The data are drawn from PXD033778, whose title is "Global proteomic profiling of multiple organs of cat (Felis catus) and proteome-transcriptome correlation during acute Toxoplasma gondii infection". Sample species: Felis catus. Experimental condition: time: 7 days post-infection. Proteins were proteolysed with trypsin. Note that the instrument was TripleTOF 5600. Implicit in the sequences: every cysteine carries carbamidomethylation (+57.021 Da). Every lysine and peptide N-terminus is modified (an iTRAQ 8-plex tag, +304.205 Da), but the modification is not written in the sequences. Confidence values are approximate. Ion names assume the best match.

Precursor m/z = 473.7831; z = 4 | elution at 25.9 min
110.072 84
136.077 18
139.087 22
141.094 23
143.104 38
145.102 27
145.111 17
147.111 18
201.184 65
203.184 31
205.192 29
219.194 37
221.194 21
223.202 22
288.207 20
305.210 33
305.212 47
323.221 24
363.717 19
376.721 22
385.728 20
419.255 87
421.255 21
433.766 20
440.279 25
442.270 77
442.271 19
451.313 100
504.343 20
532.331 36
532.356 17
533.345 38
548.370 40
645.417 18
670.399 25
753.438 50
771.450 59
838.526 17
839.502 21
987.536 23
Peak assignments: Imm-H at 110.072, tag ion at 305.212, y(3)^2+ at 323.221, b(1) at 442.271, y(1) at 451.313, y(2) at 548.370, y(3) at 645.417, b(3)-H2O at 670.399, b(6) at 987.536
Top candidate: HVFGQNFIPPK
Reliability: 0.90
Modified residues: only the fixed ones | Mass error: +5.5 ppm | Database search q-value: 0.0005 | From protein: Calcium-transporting ATPase (ATP2B4, A0ABI7YRU4) | Protein positions: 78-88 | Taxon: Felis catus | Neutral mass: 1891.103 Da | Residues whose order the peaks leave open: V2-N6, F7-I8